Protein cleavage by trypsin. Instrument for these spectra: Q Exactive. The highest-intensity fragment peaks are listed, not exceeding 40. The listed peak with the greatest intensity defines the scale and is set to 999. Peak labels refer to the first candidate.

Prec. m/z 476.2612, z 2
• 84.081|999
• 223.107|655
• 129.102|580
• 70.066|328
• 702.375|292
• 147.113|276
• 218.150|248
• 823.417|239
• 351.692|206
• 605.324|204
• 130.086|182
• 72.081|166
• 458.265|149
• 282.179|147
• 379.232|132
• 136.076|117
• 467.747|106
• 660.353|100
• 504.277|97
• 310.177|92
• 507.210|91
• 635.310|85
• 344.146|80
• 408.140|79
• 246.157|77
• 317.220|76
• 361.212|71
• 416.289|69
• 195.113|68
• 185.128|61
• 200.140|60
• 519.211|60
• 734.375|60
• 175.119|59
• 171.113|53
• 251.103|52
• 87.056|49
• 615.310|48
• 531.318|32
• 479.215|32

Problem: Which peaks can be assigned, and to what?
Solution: 72.081 is imm. V; 84.081 is imm. K-NH3; 129.102 is y1-H2O; 130.086 is y1-NH3; 136.076 is imm. Y; 147.113 is y1; 200.140 is y2-H2O; 218.150 is y2; 317.220 is y3; 344.146 is int. EDV; 408.140 is int. YED; 416.289 is y4; 467.747 is prec-NH3++; 507.210 is int. YEDV; 519.211 is b4-NH3; 531.318 is y5; 635.310 is b5; 660.353 is y6; 734.375 is b6; 823.417 is y7

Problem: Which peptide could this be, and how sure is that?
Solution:
1) KYEDVVAK, very strong

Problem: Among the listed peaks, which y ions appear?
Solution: y1, y2, y3, y4, y5, y6 and y7.

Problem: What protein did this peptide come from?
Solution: Large ribosomal subunit protein uL13A (RPL16A, P26784), residues 148 to 155 (other genes whose proteins hold it: 1).

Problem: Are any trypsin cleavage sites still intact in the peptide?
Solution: Cleavage did not occur after K1; the total is 1.